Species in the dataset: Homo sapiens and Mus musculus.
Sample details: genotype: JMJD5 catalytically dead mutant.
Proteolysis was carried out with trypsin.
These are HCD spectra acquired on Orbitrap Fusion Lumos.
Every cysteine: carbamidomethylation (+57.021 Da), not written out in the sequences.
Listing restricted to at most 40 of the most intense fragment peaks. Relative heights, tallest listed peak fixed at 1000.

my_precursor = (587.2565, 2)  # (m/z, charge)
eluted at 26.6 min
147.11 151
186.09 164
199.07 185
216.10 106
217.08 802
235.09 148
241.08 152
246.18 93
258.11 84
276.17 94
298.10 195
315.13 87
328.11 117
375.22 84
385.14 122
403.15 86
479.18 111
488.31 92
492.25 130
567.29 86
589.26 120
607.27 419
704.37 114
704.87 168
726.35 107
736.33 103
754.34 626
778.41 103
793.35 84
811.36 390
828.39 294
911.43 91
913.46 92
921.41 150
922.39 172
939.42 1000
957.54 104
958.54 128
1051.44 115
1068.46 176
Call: KFSEDFGQES (confidence 99%)
PTMs: none
Chemical formula: C51H72N12O20
Error: -0.1 ppm
Explained intensity: 69%
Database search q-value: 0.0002
Order not shown by the fragments: K1-F2, S3-E4
Assigned peaks: 939.42 = b8, 217.08 = y2-H2O, 754.34 = b6, 607.27 = b5, 811.36 = b7, 1068.46 = b9, 922.39 = b8-NH3, 186.09 = internal GQ, 921.41 = b8-H2O, 235.09 = y2, 492.25 = b4, 589.26 = b5-H2O, 1051.44 = b9-NH3, 479.18 = internal FSED, 726.35 = a6, 736.33 = b6-H2O, 276.17 = b2, 911.43 = a8, 315.13 = internal GQE, 403.15 = y4-NH3, 793.35 = b7-H2O, 258.11 = internal QE